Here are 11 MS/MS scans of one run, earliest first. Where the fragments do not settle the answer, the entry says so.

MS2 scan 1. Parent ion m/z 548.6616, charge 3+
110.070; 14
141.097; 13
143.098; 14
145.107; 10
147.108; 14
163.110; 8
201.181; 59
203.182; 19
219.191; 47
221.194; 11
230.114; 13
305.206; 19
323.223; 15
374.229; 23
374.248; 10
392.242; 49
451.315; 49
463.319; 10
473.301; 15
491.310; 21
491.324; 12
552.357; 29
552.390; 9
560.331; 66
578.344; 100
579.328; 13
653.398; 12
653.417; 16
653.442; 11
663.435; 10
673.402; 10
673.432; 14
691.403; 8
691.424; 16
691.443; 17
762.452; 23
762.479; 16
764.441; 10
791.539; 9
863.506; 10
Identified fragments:
ion	m/z
internal-TQ	230.114
b1	392.242
y1	451.315
a2	463.319
b2-H2O	473.301
b2	491.310
y2	552.357
b3-H2O	560.331
b3	578.344
y3	653.417
a4	663.435
b4	691.424
b5	762.452
y4-NH3	764.441
b6	863.506
Best match: [+304.2054]-SVSIATQTTK[+304.2054] (very high, 99%)
Precursor mass error: -5.2 ppm | Backbone bonds with an ion: 9 of 9 | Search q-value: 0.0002 | Observed mass: 1642.963 Da

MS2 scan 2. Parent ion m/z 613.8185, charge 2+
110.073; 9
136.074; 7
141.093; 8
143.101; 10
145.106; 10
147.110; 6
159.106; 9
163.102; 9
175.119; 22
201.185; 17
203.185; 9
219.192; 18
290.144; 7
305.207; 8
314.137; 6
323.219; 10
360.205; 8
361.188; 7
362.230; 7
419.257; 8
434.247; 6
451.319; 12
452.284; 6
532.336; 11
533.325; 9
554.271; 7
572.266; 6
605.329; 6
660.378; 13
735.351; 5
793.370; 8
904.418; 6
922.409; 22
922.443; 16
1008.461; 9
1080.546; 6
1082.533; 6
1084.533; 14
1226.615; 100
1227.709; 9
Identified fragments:
ion	m/z
y1	175.119
y2	290.144
b1	434.247
b2	533.325
y6	793.370
Best match: [+304.2054]-EVQFEDR (high, 90%)
Precursor mass error: -1.7 ppm | Backbone bonds with an ion: 4 of 6 | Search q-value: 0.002 | Observed mass: 1225.622 Da

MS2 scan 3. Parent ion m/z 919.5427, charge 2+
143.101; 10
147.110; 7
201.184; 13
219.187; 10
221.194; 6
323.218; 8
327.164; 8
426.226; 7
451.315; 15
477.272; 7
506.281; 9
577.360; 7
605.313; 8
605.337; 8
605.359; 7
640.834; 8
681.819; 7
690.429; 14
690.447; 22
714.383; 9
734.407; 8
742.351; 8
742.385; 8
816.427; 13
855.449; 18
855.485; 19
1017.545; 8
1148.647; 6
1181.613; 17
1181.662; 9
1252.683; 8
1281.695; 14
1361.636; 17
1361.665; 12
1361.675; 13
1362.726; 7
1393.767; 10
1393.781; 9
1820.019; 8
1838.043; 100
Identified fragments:
ion	m/z
y1	451.315
b2	506.281
a3	577.360
b3	605.359
y4	690.447
b4	734.407
b7-H2O	1017.545
b8	1148.647
Best match: [+304.2054]-SNVETLSIPAAK[+304.2054] (high, 90%)
Precursor mass error: -3.4 ppm | Backbone bonds with an ion: 5 of 11 | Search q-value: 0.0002 | Observed mass: 1837.071 Da

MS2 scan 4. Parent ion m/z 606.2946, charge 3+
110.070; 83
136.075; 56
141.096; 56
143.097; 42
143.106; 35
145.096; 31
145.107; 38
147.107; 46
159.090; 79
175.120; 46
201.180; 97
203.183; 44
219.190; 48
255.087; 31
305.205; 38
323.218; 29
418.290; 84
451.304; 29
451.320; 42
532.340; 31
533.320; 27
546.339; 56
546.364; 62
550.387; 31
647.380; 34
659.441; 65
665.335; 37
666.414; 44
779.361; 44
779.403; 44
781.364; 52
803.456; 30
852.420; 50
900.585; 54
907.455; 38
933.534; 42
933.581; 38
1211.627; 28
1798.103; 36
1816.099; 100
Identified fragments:
ion	m/z
W immonium	159.090
y1	175.120
b4	665.335
y8	852.420
Best match: [+304.2054]-SSADNWASFDVASR (low, 60%)
Observed mass: 1815.862 Da

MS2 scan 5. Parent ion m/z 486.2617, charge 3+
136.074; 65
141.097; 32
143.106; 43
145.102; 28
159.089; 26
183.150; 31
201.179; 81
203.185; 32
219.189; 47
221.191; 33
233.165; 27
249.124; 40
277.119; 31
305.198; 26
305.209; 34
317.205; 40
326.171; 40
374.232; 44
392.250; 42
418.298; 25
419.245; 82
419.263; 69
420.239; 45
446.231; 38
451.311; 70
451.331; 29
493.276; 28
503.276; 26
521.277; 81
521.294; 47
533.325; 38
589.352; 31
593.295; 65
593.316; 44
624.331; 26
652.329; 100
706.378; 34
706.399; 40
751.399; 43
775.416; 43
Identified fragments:
ion	m/z
b1	392.250
y4	446.231
b2-H2O	503.276
b2	521.294
y5	593.295
a3	624.331
b3	652.329
y6	706.378
b4	751.399
Best match: [+304.2054]-SEMVIFEAAR (very high, 99%)
Precursor mass error: -4.5 ppm | Backbone bonds with an ion: 6 of 9 | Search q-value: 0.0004 | Observed mass: 1455.763 Da

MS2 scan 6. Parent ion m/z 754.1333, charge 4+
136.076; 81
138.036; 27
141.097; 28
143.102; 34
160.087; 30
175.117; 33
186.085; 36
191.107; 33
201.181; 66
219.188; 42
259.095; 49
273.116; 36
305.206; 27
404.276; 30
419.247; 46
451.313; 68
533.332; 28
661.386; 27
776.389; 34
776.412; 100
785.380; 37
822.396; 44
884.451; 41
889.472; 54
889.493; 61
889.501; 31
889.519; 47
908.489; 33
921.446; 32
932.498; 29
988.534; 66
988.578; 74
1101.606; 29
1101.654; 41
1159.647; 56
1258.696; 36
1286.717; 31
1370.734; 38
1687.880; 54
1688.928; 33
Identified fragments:
ion	m/z
Y immonium	136.076
y1	175.117
b5	822.396
y14²⁺	908.489
y9	1370.734
y12	1687.880
Best match: [+304.2054]-EAMGEVNYGAGFIEFSAEEAK[+304.2054]R (low, 60%)
Observed mass: 3012.504 Da

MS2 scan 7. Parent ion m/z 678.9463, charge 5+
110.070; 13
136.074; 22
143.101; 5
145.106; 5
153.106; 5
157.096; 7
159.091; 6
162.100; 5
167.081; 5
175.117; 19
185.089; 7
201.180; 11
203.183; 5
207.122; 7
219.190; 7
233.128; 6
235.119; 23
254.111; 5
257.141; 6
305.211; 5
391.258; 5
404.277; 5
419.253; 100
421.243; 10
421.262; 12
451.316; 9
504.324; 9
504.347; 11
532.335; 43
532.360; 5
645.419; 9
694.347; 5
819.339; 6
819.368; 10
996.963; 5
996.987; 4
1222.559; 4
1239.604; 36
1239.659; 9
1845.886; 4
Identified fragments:
ion	m/z
H immonium	110.070
Y immonium	136.074
internal-SP-CO	157.096
internal-SP-H2O	167.081
y1	175.117
internal-SP	185.089
internal-PH-CO	207.122
internal-PH	235.119
intact tag	305.211
a1	391.258
b1	419.253
a2	504.347
b2	532.335
b3	645.419
y6	694.347
y16²⁺	996.963
y10	1239.604
y15	1845.886
Best match: [+304.2054]-NLLSPSTPHFFNTLYDPYREGTDFVR (high, 90%)
Precursor mass error: -1.1 ppm | Backbone bonds with an ion: 8 of 25 | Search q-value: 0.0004 | Organism: Arachis hypogaea | Observed mass: 3389.695 Da

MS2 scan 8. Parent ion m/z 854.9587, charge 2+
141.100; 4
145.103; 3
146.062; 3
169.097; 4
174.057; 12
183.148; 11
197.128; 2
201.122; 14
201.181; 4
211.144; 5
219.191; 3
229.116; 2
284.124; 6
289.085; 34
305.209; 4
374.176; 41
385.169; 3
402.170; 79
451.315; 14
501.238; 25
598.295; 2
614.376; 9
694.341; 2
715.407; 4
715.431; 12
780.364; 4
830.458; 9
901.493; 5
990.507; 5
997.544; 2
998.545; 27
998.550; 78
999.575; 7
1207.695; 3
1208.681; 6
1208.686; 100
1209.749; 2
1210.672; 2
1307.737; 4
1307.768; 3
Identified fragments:
ion	m/z
a1	146.062
internal-PA	169.097
b1	174.057
internal-PI-CO	183.148
internal-VP	197.128
internal-PI	211.144
internal-PAD	284.124
b2	289.085
a3	374.176
internal-PADT	385.169
b3	402.170
y1	451.315
b4	501.238
b5	598.295
y2	614.376
y3	715.431
y4	830.458
y5	901.493
y6	998.545
y8	1208.681
y9	1307.737
Best match: [+42.0106]-MDIVPIPADTYK[+304.2054] (very high, 99%)
Precursor mass error: -1.9 ppm | Backbone bonds with an ion: 11 of 11 | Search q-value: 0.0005 | Organism: Arachis hypogaea | Observed mass: 1707.903 Da

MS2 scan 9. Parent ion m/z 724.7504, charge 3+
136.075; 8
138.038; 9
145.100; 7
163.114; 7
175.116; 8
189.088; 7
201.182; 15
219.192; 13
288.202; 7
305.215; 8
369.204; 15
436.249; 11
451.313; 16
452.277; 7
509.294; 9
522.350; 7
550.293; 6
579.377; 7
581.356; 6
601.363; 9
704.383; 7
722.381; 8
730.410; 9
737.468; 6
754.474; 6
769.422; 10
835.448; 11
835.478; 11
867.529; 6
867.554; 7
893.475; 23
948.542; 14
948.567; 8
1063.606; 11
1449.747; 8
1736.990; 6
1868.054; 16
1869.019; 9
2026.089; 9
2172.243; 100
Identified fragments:
ion	m/z
y1	175.116
b1	436.249
b2	550.293
y5-NH3	581.356
b4-H2O	704.383
b4	722.381
y7	754.474
b5	835.478
y8	867.554
b6	948.542
y16	1736.990
parent	2172.243
Best match: [+304.2054]-MNATLLVEELGVAVRPR (very high, 99%)
Precursor mass error: -5.0 ppm | Backbone bonds with an ion: 8 of 16 | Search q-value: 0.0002 | Observed mass: 2171.229 Da

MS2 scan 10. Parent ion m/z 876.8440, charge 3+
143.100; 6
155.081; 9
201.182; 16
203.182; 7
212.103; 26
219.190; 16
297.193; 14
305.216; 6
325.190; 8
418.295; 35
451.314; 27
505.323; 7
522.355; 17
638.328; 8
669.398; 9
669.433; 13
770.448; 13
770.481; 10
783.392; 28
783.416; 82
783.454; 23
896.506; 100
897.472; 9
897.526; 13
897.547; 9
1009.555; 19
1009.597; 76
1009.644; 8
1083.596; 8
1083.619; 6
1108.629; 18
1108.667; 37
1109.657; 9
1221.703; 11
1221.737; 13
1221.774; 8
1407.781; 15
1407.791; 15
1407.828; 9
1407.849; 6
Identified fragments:
ion	m/z
internal-PG	155.081
internal-PGG	212.103
b1	418.295
y1	451.314
b2	505.323
y2	522.355
y3	669.433
y4	770.481
b4	783.416
b5	896.506
y7-NH3	1009.555
b6	1009.597
y8	1083.619
b7	1108.667
b8	1221.737
y12	1407.791
Best match: [+304.2054]-LSYDLIVLPGGLGGAQTFAK[+304.2054] (very high, 99%)
Precursor mass error: -1.8 ppm | Backbone bonds with an ion: 12 of 19 | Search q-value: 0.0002 | Observed mass: 2627.510 Da

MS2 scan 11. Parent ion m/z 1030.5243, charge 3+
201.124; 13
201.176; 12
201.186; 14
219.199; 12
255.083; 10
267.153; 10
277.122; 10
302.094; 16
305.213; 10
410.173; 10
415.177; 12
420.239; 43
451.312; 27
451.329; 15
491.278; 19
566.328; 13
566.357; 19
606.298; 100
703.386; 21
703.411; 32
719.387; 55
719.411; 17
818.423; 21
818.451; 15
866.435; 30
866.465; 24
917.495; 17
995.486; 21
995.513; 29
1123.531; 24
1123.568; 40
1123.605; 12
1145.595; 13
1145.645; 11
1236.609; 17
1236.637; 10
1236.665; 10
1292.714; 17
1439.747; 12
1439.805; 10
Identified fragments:
ion	m/z
intact tag	305.213
internal-FFD	410.173
b1	420.239
y1	451.312
b2	491.278
b3	606.298
y3	703.411
b4	719.387
y4	818.423
b5	866.465
y5	917.495
b6	995.486
b7	1123.568
y7	1145.595
b8	1236.637
y9	1439.747
Best match: [+304.2054]-DADLFEQIGEDIFFDLVDHDK[+304.2054] (very high, 99%)
Precursor mass error: +0.6 ppm | Backbone bonds with an ion: 14 of 20 | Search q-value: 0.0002 | Observed mass: 3088.551 Da

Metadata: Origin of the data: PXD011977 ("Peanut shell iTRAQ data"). The sample derives from Arachis hypogaea. Conditions of this sample: run type: fraction series; material: shell; extract: high-pH reversed-phase peptide fraction; itraq channels: mixed treatment conditions. Proteins were digested with trypsin. Acquired on TripleTOF 5600.